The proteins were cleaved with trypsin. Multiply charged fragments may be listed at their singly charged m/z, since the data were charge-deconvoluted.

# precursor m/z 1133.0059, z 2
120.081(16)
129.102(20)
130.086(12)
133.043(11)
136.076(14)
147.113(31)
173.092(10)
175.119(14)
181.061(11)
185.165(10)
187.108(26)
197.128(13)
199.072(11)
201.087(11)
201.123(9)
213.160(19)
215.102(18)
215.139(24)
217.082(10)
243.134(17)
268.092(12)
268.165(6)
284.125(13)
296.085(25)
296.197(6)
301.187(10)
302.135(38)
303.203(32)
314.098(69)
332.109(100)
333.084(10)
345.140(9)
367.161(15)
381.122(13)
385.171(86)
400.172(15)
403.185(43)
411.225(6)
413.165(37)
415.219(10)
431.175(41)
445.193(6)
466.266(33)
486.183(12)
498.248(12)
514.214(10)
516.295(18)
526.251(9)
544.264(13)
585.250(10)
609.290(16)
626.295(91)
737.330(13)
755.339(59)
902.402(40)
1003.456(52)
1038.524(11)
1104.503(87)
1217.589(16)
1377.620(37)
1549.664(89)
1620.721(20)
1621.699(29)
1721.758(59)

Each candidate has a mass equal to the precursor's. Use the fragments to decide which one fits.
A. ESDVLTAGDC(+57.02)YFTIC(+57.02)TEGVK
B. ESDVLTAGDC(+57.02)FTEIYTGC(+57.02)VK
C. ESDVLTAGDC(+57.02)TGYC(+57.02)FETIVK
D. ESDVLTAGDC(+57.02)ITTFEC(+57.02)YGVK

It's D: ESDVLTAGDC(+57.02)ITTFEC(+57.02)YGVK. The b and y ion matches total 12 for A, 11 for B, 11 for C and 18 for D.

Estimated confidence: 0.99
Peaks accounted for:
immonium F	120.081
y1-H2O	129.102
y1-NH3	130.086
immonium C(cam)	133.043
immonium Y	136.076
y1	147.113
int TA	173.092
int VL-CO	185.165
int DV-CO	187.108
int LT-H2O	197.128
b2-H2O	199.072
int VL	213.160
int DV	215.102
int LT	215.139
b2	217.082
int SDV-H2O	284.125
int SDV	302.135
y3	303.203
b3-H2O	314.098
b3	332.109
int GDC(+57.02)	333.084
int TAGD	345.140
int C(+57.02)YG	381.122
a4	403.185
b4-H2O	413.165
int SDVL	415.219
b4	431.175
y4	466.266
b5-H2O	526.251
b5	544.264
y10^2+	609.290
y5	626.295
y6-H2O	737.330
y6	755.339
y7	902.402
y8	1003.456
y9	1104.503
y10	1217.589
y11	1377.620
y13	1549.664
y14	1620.721
b15-H2O	1621.699
y15	1721.758